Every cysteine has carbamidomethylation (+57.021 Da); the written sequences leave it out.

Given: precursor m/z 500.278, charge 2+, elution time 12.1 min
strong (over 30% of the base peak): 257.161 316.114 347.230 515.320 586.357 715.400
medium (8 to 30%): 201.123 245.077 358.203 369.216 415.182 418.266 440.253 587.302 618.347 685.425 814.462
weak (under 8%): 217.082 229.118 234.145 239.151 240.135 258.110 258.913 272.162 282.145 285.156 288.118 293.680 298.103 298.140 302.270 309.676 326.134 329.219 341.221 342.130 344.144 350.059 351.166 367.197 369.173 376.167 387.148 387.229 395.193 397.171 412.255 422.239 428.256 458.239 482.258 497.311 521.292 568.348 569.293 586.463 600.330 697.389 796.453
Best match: GAGVPPSK(+72.02)SK
Probability correct: 0.85
Modifications: lactylation on K8 | Elemental formula: C43H74N12O15 | Theoretical neutral mass: 998.5397 Da | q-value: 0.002 | Organism: Homo sapiens | Precursor neutral mass: 998.541 Da
Fragment matches: 715.400 y6; 257.161 a4; 358.203 y6²⁺; 618.347 y5; 814.462 y7; 285.156 b4; 482.258 int PPSK(+72.02); 282.145 int PPS; 697.389 y6-H2O; 309.676 y5²⁺; 796.453 y7-H2O; 521.292 y4; 569.293 int PPSK(+72.02)S; 600.330 y5-H2O; 234.145 y2

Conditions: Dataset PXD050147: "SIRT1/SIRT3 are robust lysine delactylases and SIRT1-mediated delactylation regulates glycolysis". Species sampled: Homo sapiens. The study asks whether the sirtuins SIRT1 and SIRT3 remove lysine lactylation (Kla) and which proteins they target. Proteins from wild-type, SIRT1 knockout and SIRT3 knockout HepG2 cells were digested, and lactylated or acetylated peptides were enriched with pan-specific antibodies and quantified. Conditions of this sample: strain: HepG2; material: cells; health: hepatoblastoma; genotype: SIRT1 knockout; extract: lysine lactylation peptide enrichment (pan anti-Kla). Digest: trypsin. Recorded with HCD fragmentation (instrument: Q Exactive HF).